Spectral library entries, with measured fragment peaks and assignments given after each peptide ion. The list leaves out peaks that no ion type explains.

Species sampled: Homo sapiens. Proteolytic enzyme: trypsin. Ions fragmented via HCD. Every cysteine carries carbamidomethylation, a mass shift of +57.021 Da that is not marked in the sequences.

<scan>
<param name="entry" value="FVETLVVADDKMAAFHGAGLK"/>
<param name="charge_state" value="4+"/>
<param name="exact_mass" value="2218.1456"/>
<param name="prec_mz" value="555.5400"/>
<mz>120.08 129.10 171.15 185.16 187.14 199.14 201.12 213.09 213.16 215.14 219.15 229.12 231.10 247.14 314.21 326.17 344.18 445.28 582.34 623.32 716.36 729.40 765.89 800.44 815.42 871.48 1002.51</mz>
<intensity>78 8 7 6 10 4 4 15 4 8 100 6 5 29 5 19 8 10 10 4 13 7 21 8 7 11 8</intensity>
<ann>"immonium F" "y1-H2O+" "int(VV-CO)" "int(LV-CO)" "int(TL-CO)" "int(VV)" "int(VE-CO)" "int(ET-H2O)" "int(LV)" "int(TL)" "a2+" "int(VE)" "int(ET)" "b2+" "int(TLV)" "int(ETL-H2O)" "int(ETL)" "y5+" "y6+" "y12++" "y14++" "y7+" "y15++" "y8+" "y16++" "y9+" "y10+"</ann>
</scan>
Reliability: fairly high